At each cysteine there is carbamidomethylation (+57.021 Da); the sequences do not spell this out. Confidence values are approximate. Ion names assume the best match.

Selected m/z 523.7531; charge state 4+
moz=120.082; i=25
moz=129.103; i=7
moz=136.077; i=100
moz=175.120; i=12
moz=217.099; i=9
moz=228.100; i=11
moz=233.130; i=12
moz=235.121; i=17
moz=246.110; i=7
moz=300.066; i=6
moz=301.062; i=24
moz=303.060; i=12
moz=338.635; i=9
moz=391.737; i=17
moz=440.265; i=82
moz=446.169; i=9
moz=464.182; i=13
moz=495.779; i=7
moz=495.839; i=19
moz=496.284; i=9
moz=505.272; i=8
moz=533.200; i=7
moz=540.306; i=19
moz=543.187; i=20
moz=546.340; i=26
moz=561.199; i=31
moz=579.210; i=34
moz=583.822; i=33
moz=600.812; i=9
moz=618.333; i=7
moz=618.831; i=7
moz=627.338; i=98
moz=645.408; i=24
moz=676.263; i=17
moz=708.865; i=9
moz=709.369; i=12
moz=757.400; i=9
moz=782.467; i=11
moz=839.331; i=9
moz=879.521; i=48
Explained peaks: imm. F = 120.082 | imm. Y = 136.077 | y1 = 175.120 | int(SSA-18) = 228.100 | int(PH) = 235.121 | int(SSA) = 246.110 | y7^2+ = 391.737 | y8^2+ = 440.265 | b5-18 = 446.169 | b5 = 464.182 | y9-18^2+ = 495.779 | y9-18^2+ M+1 = 496.284 | y14^3+ = 505.272 | y10^2+ = 540.306 | y5 = 546.340 | b6-18 = 561.199 | b6 = 579.210 | y11^2+ = 583.822 | y12-18^2+ = 618.333 | y12-17^2+ = 618.831 | y12^2+ = 627.338 | y6 = 645.408 | b7 = 676.263 | y13^2+ = 708.865 | y13^2+ M+1 = 709.369 | y14^2+ = 757.400 | y7 = 782.467 | b8 = 839.331 | y8 = 879.521
Best match: FGSGDDPYSSAEPHVSGVKR, probability 0.99
Modifications: none
Molecular formula: C90H134N26O32
Theoretical neutral mass: 2090.9657 Da
Precursor mass error: +8.4 ppm
Intensity explained: 84%
Backbone bonds with an ion: 11 of 19
Protein: Transcription intermediary factor 1-beta (TRIM28, Q13263)
Observed mass: 2090.983 Da
Order not shown by the fragments: F1-D5, A11-E12, S16-K19

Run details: Source organism: Homo sapiens. Tandem mass spectra were obtained by HCD.